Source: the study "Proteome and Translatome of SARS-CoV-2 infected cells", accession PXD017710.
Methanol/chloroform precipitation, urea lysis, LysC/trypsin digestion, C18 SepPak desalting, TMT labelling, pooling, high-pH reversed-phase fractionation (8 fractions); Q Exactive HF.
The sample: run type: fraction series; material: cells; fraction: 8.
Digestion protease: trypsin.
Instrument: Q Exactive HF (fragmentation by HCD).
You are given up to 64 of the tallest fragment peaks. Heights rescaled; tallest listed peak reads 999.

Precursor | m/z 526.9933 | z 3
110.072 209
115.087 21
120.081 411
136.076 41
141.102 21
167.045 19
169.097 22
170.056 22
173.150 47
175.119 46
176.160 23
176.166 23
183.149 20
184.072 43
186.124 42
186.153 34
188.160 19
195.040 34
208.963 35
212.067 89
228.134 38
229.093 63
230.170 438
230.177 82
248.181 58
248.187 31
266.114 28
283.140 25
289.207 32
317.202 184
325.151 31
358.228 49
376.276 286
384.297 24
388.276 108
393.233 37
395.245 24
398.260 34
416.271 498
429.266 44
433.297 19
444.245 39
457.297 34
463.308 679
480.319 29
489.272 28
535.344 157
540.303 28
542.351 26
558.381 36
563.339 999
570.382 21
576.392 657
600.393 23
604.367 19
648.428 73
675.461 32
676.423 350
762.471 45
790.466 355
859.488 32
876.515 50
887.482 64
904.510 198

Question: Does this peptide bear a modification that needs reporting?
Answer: Yes. To report: a TMT 6/10/11-plex tag on the N-terminus and a TMT 6/10/11-plex tag on K10.

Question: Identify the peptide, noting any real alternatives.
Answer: [TMT6plex]-SVFINNVLSK[TMT6plex] (prob. 99%)

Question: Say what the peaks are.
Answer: [(563.339, "b3+"), (463.308, "y2+"), (576.392, "y3+"), (416.271, "b2+"), (230.170, "cleaved tag"), (120.081, "immonium F"), (790.466, "b5+"), (676.423, "b4+"), (376.276, "y1+"), (904.510, "b6+"), (317.202, "b1+"), (535.344, "a3+"), (388.276, "a2+"), (648.428, "a4+"), (887.482, "b6-NH3+"), (229.093, "int. NN"), (876.515, "a6+"), (762.471, "a5+"), (228.134, "int. IN"), (558.381, "y3-H2O+"), (398.260, "b2-H2O+"), (289.207, "a1+"), (675.461, "y4+")]

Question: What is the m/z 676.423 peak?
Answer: The identity of the m/z 676.423 peak is b4+: the first 4 residues (SVFI), charge 1+.

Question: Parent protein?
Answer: Protein ELYS (AHCTF1, Q8WYP5), residues 1052 to 1061.

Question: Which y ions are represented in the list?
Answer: y1, y2, y3 and y4.